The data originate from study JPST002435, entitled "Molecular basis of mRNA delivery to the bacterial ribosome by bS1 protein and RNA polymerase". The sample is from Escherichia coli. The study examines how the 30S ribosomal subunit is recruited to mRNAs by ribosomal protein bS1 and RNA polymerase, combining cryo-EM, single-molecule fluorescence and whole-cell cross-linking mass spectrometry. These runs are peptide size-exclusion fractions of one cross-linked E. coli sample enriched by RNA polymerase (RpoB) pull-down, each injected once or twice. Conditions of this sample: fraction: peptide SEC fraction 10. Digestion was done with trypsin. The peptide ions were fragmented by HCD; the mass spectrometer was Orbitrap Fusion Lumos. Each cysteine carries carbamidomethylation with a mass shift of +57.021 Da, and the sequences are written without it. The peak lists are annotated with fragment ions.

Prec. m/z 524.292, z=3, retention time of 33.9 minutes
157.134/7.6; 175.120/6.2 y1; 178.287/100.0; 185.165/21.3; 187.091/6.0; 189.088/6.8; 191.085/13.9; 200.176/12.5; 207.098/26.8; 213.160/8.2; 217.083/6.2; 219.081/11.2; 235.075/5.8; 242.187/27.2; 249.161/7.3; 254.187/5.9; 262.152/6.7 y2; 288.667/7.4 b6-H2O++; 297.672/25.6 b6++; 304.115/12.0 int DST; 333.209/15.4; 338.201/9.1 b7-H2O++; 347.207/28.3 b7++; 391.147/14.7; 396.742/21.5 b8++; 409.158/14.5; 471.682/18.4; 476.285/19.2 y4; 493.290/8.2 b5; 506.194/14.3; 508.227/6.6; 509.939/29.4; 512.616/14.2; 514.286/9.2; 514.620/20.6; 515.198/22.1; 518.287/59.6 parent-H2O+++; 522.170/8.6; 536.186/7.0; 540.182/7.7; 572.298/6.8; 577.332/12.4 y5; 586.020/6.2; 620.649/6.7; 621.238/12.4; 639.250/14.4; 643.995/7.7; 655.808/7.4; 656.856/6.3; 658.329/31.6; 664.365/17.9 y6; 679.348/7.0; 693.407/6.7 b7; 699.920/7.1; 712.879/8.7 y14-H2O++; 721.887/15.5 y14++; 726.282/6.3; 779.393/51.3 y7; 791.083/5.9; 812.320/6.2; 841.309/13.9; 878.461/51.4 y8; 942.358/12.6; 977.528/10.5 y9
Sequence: KGGLHTVVDSTTLSR, 0.99
PTMs: none | Formula: C66H115N21O23 | Calculated monoisotopic mass: 1569.8475 Da | Share of listed intensity explained: 38% | Bonds covered: 10 of 14 | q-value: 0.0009 | Protein: HTH-type transcriptional regulator HdfR (hdfR, Q8XAW1) | Location: 236-250